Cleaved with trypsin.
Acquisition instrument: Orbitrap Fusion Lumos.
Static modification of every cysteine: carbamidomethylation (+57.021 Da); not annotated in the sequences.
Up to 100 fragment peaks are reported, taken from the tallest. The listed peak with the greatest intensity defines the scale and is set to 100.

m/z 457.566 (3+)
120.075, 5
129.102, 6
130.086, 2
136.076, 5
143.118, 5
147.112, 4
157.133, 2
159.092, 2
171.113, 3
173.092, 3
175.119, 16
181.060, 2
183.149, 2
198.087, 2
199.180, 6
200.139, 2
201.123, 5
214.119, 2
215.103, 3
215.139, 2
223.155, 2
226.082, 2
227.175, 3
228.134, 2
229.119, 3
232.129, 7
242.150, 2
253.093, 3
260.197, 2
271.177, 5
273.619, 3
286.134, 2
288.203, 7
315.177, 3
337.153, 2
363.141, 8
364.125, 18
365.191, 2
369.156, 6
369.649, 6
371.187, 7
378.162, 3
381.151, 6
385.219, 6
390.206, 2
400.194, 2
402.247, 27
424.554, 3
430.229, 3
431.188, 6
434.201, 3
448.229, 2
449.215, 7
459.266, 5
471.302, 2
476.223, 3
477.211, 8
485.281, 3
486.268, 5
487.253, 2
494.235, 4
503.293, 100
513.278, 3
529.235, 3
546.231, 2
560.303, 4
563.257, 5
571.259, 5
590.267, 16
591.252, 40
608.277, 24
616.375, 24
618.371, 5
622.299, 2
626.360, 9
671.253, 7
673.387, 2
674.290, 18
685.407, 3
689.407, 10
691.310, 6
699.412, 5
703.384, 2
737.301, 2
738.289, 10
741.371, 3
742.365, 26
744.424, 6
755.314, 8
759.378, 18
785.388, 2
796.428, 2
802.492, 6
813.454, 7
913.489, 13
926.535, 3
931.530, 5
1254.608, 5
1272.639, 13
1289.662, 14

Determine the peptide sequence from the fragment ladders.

From precursor m/z 457.566 and charge 3+, the neutral mass comes to 1369.676 Da.

y series read C-terminus first; origin at water plus a proton (19.018):
y1 175.119: +156.101 = R
y2 288.203: +113.084 = L/I
y3 402.247: +114.044 = N
y4 503.293: +101.046 = T
y5 616.375: +113.082 = L/I
MH+ minus the last y ion: 754.31 = a gap, not read here

b series, reading in from the N-terminus, initial value a proton (1.007):
b? 381.151: +380.144 = a gap, not read here
b? 494.235: +113.084 = L/I
b? 608.277: +114.042 = N
b? 755.314: +147.037 = M(+15.99)

Putting the steps together: [380.144]LNM(ox)LTNLR. This is not a full sequence. Any L could be I.

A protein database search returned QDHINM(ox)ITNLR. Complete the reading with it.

380.144 = QDH (calculated 380.144)
The whole peptide comes to 1369.677 Da, against 1369.676 measured.

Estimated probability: 0.99
Interpreted peaks:
m/z 175.119: y1
m/z 200.139: int. IN-CO
m/z 215.139: int. IT
m/z 226.082: b2-H2O
m/z 228.134: int. IN
m/z 253.093: int. DH
m/z 271.177: y2-NH3
m/z 288.203: y2
m/z 363.141: b3-H2O
m/z 364.125: b3-NH3
m/z 365.191: int. HIN
m/z 369.156: b6-H2O++
m/z 369.649: b6-NH3++
m/z 378.162: b6++
m/z 381.151: b3
m/z 385.219: y3-NH3
m/z 402.247: y3
m/z 430.229: y7-H2O++
m/z 476.223: b4-H2O
m/z 477.211: b4-NH3
m/z 485.281: y4-H2O
m/z 486.268: y4-NH3
m/z 494.235: b4
m/z 503.293: y4
m/z 590.267: b5-H2O
m/z 591.252: b5-NH3
m/z 608.277: b5
m/z 616.375: y5
m/z 699.412: y6-CH4SO
m/z 737.301: b6-H2O
m/z 738.289: b6-NH3
m/z 755.314: b6
m/z 813.454: y7-CH4SO
Likely interfering peptide: VEGGVEIAFKPAR (3+), giving b2 229.119, y4 471.302, y5 618.371, y6 689.407, y7 802.492, y8 931.530